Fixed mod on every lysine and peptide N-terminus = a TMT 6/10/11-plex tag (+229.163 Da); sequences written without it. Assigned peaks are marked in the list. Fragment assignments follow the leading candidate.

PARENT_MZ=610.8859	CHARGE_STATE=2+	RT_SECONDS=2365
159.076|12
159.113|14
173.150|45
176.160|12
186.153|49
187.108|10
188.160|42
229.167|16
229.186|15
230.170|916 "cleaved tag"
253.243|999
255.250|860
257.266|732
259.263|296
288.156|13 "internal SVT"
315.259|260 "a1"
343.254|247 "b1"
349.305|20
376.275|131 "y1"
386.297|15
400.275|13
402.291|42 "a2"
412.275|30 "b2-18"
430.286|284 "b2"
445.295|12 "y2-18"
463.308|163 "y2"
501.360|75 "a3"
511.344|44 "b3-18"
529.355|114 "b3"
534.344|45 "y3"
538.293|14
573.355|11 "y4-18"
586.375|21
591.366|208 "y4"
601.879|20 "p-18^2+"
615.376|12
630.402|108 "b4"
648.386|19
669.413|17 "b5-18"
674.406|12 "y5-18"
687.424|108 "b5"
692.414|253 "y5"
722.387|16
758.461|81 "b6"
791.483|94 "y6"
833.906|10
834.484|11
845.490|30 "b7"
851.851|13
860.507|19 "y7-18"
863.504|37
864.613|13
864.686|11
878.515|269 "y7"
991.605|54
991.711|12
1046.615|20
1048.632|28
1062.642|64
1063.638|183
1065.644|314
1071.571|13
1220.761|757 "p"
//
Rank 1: ISVTGASK [99%]
Mass error: +2.5 ppm
Explained intensity: 52%
Cleavages seen: 7 of 7
Neutral mass: 1219.757 Da
Order not fixed by the main ion series: none

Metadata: Organism of origin: Lathyrus oleraceus subsp. oleraceus. Sample details: material: seed protein isolate. The enzyme used for digestion was trypsin. Instrument | Q Exactive.